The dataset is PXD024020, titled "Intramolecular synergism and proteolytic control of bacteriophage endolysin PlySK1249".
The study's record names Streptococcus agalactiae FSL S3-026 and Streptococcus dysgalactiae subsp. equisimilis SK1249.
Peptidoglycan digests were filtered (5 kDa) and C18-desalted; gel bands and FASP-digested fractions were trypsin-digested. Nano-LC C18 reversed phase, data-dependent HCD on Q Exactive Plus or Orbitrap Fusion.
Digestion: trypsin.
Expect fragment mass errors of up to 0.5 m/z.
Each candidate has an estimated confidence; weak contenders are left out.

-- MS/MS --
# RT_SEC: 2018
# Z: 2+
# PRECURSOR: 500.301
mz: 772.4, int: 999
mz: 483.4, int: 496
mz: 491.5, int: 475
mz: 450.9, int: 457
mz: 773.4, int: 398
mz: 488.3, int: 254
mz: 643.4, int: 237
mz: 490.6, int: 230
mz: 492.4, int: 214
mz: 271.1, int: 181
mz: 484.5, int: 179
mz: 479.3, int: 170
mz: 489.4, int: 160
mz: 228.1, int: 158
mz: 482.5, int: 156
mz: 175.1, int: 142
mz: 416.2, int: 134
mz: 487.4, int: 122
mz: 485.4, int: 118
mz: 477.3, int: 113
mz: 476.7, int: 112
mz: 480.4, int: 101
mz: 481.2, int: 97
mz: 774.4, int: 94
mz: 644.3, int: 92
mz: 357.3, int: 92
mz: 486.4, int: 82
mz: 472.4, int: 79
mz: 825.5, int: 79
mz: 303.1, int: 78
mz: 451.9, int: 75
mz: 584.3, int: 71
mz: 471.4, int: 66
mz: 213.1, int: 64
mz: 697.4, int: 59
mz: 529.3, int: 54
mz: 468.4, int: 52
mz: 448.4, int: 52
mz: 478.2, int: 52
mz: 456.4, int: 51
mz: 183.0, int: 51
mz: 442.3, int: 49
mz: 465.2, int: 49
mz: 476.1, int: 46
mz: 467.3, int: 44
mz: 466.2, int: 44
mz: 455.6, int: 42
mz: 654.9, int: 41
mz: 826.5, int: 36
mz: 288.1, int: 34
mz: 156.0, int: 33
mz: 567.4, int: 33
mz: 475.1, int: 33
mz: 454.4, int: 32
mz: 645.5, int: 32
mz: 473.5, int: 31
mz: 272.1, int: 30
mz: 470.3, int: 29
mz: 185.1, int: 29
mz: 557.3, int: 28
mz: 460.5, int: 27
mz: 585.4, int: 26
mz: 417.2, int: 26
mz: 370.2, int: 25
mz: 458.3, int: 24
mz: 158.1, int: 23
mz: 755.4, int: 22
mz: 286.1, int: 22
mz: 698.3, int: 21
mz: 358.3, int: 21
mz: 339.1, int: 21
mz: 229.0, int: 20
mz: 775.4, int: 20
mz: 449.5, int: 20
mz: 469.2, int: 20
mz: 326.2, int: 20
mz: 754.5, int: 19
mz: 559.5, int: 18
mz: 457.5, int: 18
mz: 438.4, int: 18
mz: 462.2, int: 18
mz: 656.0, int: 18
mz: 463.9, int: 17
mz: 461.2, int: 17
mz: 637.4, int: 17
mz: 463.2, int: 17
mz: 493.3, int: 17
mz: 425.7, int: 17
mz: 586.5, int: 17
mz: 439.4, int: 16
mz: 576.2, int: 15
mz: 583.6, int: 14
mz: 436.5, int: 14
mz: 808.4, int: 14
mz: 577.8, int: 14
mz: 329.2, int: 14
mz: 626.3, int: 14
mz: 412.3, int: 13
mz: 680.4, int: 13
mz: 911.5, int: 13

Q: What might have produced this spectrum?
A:
  VKENLLQR [almost certain, 99%]

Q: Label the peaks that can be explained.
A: 772.4 is y6 | 491.5 is precursor-H2O^2 | 450.9 is y7^2 | 773.4 is y6 13C | 643.4 is y5 | 228.1 is b2 | 175.1 is y1 | 416.2 is y3 | 644.3 is y5 13C | 357.3 is b3 | 825.5 is b7 | 303.1 is y2 | 584.3 is b5 | 471.4 is b4 | 697.4 is b6 | 529.3 is y4 | 826.5 is b7 13C | 585.4 is b5 13C | 417.2 is y3 13C | 158.1 is y1-NH3 | 755.4 is y6-NH3 | 286.1 is y2-NH3 | 698.3 is b6 13C | 358.3 is b3 13C | 339.1 is b3-H2O

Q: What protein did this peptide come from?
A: Transcription termination/antitermination protein NusG (nusG, R4ZAI3, Streptococcus agalactiae), residues 22 to 29; it is shared, with other genes numbering 1.

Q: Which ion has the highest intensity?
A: Identity of m/z 772.4: y6 - the last 6 residues (ENLLQR), charge 1+.

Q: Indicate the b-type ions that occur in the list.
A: b2, b3, b4, b5, b6 and b7.

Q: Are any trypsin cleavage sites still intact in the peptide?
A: 1 left uncut: after K2.